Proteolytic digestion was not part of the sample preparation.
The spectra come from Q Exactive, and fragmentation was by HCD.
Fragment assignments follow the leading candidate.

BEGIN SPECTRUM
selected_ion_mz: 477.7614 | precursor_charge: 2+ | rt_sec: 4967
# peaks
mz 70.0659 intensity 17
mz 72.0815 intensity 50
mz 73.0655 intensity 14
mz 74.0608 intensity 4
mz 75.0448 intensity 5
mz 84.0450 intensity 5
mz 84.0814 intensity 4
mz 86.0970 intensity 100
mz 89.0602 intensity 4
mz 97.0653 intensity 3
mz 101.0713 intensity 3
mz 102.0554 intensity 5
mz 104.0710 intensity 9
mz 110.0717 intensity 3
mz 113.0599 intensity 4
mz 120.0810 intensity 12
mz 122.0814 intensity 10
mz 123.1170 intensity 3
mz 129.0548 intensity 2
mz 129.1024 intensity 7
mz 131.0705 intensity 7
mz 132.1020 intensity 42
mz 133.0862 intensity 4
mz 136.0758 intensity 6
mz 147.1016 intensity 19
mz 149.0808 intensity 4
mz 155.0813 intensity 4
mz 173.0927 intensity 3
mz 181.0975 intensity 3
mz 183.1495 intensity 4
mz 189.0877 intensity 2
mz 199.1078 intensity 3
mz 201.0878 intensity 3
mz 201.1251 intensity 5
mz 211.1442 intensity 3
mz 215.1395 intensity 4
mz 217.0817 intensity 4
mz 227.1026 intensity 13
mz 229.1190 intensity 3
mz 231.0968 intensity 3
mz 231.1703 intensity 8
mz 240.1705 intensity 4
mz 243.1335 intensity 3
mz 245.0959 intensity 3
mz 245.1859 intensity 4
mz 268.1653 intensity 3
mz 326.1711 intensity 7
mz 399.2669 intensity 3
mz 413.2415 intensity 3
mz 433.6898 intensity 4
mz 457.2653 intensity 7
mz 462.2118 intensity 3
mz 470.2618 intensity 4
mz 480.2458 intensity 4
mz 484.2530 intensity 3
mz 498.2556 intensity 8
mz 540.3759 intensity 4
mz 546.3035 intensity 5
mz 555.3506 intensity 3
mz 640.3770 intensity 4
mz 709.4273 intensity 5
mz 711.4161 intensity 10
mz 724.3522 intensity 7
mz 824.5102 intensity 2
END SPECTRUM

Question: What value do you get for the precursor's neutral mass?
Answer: (m/z − 1.00728) × 2 = 953.508 Da.

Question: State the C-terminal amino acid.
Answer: That is leucine or isoleucine (L/I).

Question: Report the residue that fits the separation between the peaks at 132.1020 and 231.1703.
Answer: Gap 99.0683: valine (V), residue mass 99.0684.

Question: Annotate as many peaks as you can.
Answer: 132.1020 = y1 +L, 231.1703 = y2 +V, 457.2653 = y4 +PE, 231.0968 = b2 +TE, 498.2556 = b5 +GPI, 724.3522 = b7 +PE, 480.2458 = b5-H2O, 74.0608 = a1, 470.2618 = a5, 155.0813 = GP internal, 183.1495 = PI-CO internal, 199.1078 = PE-CO internal, 201.1251 = EV-CO internal, 211.1442 = PI internal, 227.1026 = PE internal, 229.1190 = EV internal, 268.1653 = GPI internal, 326.1711 = PEV internal, 70.0659 = P immonium, 72.0815 = V immonium, 84.0450 = E-H2O immonium, 86.0970 = L/I immonium, 102.0554 = E immonium

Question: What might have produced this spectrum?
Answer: TEGPIPEVL
Chance of being right: 90%

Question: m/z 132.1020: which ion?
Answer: It is y1 at m/z 132.1020: the last residue (L), charge 1+.

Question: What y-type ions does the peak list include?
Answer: y1, y2 and y4.

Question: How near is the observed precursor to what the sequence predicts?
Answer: Calculated m/z: 477.7608; error: +1.3 ppm.

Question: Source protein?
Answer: Cathepsin D (CTSD, P07339), residues 63 to 71.